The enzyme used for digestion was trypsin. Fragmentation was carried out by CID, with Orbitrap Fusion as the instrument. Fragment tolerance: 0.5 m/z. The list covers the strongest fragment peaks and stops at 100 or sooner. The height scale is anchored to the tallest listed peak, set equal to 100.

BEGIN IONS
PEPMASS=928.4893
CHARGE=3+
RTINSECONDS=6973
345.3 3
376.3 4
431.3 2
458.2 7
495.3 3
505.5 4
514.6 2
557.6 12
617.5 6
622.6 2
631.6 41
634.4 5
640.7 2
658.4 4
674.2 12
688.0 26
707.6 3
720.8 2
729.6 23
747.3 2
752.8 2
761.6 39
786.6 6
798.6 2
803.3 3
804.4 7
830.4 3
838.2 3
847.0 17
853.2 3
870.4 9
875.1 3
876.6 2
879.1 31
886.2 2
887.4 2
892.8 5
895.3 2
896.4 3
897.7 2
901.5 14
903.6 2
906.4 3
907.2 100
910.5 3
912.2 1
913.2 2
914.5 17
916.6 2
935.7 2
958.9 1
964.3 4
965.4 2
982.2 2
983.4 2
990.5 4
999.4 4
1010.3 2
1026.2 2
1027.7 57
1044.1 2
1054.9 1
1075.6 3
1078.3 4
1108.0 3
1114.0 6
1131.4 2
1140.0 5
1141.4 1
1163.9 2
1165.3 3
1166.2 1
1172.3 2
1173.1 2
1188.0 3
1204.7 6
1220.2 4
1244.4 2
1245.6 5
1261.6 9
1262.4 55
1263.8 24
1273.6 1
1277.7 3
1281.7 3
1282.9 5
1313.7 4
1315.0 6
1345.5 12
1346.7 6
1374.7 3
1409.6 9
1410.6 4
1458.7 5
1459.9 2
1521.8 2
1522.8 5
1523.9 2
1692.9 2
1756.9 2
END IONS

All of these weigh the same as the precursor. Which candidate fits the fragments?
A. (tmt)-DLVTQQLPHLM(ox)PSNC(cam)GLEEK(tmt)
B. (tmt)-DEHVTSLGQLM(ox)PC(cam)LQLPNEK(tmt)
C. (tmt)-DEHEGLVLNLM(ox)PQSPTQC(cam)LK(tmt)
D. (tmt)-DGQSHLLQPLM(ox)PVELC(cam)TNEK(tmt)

Option A. Totals of matched b and y ions: 38 for A, 7 for B, 6 for C and 11 for D.

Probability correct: 99%
Identified fragments: b1 (345.3), y1 (376.3), b2 (458.2), b9^2 or y9^2 (631.6), y3 (634.4), b4 (658.4), b10^2 (688.0), y4 (747.3), b11^2 or y11^2 (761.6), y5 (804.4), y12^2 (830.4), y13-NH3^2 or y13-H2O^2 (870.4), y13^2 (879.1), b6-H2O (896.4), b14-H2O^2 (901.5), b14^2 (910.5), b6 (914.5), b7 (1027.7), b17^2 (1075.6), y17^2 (1114.0), b18^2 (1140.0), b19^2 (1204.7), y19^2 (1220.2), y9-NH3 (1245.6), b9 (1261.6), y9 (1262.4), b10 (1374.7), y10 (1409.6), y10 isotope (1410.6), b11 (1521.8), y11 (1522.8), y11 isotope (1523.9), y13 (1756.9)